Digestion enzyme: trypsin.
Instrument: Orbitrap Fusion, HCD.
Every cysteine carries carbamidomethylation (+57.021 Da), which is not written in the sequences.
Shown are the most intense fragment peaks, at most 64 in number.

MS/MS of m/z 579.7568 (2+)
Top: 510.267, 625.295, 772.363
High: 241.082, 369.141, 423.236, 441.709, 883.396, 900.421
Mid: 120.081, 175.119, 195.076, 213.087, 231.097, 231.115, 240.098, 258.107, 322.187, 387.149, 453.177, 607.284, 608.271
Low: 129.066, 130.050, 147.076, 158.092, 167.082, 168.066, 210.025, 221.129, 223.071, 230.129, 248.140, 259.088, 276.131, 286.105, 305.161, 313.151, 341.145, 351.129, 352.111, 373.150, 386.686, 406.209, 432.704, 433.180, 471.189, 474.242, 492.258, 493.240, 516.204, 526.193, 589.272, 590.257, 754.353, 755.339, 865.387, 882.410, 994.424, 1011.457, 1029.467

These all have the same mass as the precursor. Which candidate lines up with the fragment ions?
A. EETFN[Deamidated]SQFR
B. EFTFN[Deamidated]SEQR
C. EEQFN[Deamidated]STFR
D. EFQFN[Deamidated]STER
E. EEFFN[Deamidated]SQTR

C

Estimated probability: 99%
Peak labels:
| m/z | ion |
|---|---|
| 120.08 | imm F |
| 158.09 | y1-NH3 |
| 175.12 | y1 |
| 231.10 | a2 |
| 240.10 | internal EQ-H2O |
| 241.08 | b2-H2O |
| 258.11 | internal EQ |
| 305.16 | y2-NH3 |
| 313.15 | y5++ |
| 322.19 | y2 |
| 369.14 | b3-H2O |
| 386.69 | y6++ |
| 387.15 | b3 |
| 406.21 | y3-NH3 |
| 423.24 | y3 |
| 441.71 | y7-H2O++ |
| 492.26 | y4-H2O |
| 493.24 | y4-NH3 |
| 510.27 | y4 |
| 516.20 | b4-H2O |
| 607.28 | y5-H2O |
| 608.27 | y5-NH3 |
| 625.30 | y5 |
| 754.35 | y6-H2O |
| 755.34 | y6-NH3 |
| 772.36 | y6 |
| 882.41 | y7-H2O |
| 883.40 | y7-NH3 |
| 900.42 | y7 |
| 1011.46 | y8-H2O |
| 1029.47 | y8 |